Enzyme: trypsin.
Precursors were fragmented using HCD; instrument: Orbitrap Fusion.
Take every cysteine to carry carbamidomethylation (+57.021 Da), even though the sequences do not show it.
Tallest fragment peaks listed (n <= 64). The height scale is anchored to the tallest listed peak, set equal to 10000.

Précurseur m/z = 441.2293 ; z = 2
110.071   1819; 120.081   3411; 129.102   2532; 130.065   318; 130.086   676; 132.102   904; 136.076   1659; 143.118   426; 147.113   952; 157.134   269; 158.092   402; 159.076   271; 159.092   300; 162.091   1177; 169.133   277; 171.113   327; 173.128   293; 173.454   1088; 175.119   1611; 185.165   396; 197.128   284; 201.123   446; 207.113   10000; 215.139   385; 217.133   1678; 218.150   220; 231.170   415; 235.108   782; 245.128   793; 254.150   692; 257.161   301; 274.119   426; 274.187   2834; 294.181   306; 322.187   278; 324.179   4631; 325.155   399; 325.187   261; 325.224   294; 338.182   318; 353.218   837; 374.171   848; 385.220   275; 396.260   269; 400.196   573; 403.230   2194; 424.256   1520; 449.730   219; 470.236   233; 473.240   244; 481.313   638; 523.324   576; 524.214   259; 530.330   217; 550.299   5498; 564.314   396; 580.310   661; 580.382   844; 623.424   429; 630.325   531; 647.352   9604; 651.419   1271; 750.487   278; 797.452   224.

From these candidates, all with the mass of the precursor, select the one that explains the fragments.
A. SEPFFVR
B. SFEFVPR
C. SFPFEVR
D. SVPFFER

The answer is C. In terms of matched b and y ions, the counts are 2 for A, 4 for B, 7 for C and 1 for D.

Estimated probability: 0.99
Peak labels: 120.081 is imm F, 158.092 is y1-NH3, 175.119 is y1, 207.113 is a2, 217.133 is internal-FP-CO, 235.108 is b2, 245.128 is internal-FP, 257.161 is y2-NH3, 274.187 is y2, 324.179 is y5^2, 374.171 is internal-PFE, 385.220 is y3-H2O, 403.230 is y3, 473.240 is internal-PFEV, 550.299 is y4, 630.325 is y5-NH3, 647.352 is y5